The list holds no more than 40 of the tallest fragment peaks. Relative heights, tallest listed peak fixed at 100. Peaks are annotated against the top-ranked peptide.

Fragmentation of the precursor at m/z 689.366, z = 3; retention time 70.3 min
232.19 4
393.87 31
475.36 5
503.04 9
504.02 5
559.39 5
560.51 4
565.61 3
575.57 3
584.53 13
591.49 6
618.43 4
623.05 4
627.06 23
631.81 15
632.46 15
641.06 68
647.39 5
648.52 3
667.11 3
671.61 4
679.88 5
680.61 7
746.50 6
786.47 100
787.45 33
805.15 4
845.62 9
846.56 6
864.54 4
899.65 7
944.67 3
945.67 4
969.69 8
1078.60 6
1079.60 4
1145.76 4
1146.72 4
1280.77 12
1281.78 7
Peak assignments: 632.46 (y6+); 786.47 (y8+ +PG); 393.87 (y8++); 899.65 (y9+ +L); 969.69 (y18++); 503.04 (b9++); 584.53 (b10++ +Y); 1280.77 (b11+ +L); 575.57 (b10-H2O++); 631.81 (b11-H2O++); 641.06 (b11++ or b18+++); 787.45 (y8+ iso1); 1281.78 (b11+ iso1)
Top candidate: KGFKVETVDYLPGDEAGIK (good, 90%)
Modifications: none
Formula: C94H148N22O30
Matched intensity: 69%
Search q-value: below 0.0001
Protein's organism: Staphylococcus aureus
Residues whose order the peaks leave open: G2-D9, P12-G13, D14-K19

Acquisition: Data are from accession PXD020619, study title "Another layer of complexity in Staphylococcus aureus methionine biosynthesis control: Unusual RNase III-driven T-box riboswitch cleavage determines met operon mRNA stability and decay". The origin of the sample is Staphylococcus aureus subsp. aureus str. Newman. Sample details: strain: Newman; material: cells; medium: chemically defined medium without methionine; treatment: methionine addition after methionine deprivation; dose: 10 mM methionine; time: 240 min after methionine addition; method: Orbitrap Elite, label-free. The peptides come from proteins digested with trypsin. Note that fragmentation was by CID. Expect fragment mass errors of up to 0.5 m/z.